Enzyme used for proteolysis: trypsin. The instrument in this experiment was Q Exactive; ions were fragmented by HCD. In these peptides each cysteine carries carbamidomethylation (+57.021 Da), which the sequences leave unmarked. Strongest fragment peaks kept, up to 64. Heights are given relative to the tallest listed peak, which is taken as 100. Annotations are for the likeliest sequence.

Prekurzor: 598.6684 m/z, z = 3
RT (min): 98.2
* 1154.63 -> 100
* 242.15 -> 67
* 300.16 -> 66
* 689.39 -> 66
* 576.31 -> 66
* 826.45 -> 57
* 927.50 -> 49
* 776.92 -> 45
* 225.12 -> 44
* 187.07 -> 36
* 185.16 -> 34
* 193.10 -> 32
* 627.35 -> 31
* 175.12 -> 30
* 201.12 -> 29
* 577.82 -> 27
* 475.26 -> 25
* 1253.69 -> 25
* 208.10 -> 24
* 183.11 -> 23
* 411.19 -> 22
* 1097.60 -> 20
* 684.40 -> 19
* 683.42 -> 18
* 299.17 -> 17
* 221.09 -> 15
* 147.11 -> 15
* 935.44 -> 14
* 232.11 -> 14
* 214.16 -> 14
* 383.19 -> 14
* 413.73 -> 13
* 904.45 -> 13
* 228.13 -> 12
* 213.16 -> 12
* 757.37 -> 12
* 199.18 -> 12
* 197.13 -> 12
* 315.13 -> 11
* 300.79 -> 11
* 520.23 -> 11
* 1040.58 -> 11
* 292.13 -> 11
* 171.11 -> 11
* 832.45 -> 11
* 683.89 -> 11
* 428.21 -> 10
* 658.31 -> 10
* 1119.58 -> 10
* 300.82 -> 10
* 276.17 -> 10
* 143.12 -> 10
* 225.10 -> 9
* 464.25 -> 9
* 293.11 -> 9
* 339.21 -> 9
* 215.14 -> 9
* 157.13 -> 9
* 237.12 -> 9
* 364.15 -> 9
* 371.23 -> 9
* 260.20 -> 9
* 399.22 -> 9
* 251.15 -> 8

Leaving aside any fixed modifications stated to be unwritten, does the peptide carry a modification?
No, none.

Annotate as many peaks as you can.
ion	m/z
y1	175.12
y2	276.17
y4	475.26
y5	576.31
y6	689.39
y7	826.45
y7^2	413.73
y8	927.50
y8^2	464.25
y9	1040.58
y10	1097.60
y11	1154.63
y11^2	577.82
y12	1253.69
y12^2	627.35
y13^2	683.89
y15^2	776.92
b2	242.15
b3	299.17
b4	428.21
y16-NH3^2	832.45
b2-NH3	225.12
b4-NH3	411.19
a2	214.16
internal GL-CO	143.12
internal GL	171.11
internal LV-CO	185.16
internal GE	187.07
internal LT-H2O	197.13
internal LV	213.16
internal LT	215.14
internal GGL	228.13
internal HL	251.15
internal GEL	300.16
internal QGE	315.13
internal GELV	399.22

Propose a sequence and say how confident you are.
- LQGELVGGLTHLTAQTR, probability 99%

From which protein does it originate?
Large ribosomal subunit protein uL10m (Mrpl10, P0C2C4), residues 204 to 220 (other genes whose proteins hold it: 1).

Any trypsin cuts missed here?
Count: 0.